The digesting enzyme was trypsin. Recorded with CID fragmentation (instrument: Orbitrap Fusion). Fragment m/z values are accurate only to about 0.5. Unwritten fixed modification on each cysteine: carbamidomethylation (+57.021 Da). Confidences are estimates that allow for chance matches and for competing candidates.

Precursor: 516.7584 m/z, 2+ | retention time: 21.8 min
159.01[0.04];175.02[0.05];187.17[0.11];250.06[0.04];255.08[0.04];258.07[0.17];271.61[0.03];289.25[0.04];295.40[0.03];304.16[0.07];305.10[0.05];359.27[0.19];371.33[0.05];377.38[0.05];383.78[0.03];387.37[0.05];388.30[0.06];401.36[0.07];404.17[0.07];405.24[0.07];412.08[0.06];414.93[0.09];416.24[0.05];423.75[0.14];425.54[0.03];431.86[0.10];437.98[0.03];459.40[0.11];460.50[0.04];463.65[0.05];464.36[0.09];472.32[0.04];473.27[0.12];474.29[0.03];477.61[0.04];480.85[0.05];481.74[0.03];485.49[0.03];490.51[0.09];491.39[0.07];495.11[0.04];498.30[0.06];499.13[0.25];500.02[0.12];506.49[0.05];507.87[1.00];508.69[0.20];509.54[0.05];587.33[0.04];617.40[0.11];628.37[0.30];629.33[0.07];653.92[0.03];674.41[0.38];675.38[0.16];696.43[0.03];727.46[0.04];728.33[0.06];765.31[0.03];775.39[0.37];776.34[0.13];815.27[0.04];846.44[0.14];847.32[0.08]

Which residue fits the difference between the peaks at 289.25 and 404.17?
A gap of 114.92 fits aspartate (D), residue mass 115.03.

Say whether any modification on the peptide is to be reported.
No reportable modification.

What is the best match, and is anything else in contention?
DAATGNVDAAK, high

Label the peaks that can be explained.
289.25 = y3 +AAK | 404.17 = y4 +D | 617.40 = y6 +NV | 674.41 = y7 +G | 775.39 = y8 +T | 846.44 = y9 +A | 423.75 = y9++ | 459.40 = y10++ +A | 187.17 = b2 +DA | 258.07 = b3 +A | 359.27 = b4 +T | 416.24 = b5 +G | 815.27 = b9 | 414.93 = y9-H2O++ | 727.46 = b8-NH3 | 507.87 = p-H2O++ | 675.38 = y7 isotope | 776.34 = y8 isotope | 847.32 = y9 isotope

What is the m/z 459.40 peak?
Ion y10++ is the peak at m/z 459.40: the last 10 residues (AATGNVDAAK), charge 2+.

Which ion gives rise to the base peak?
The signal at m/z 507.87 corresponds to p-H2O++, namely the whole peptide after loss of water.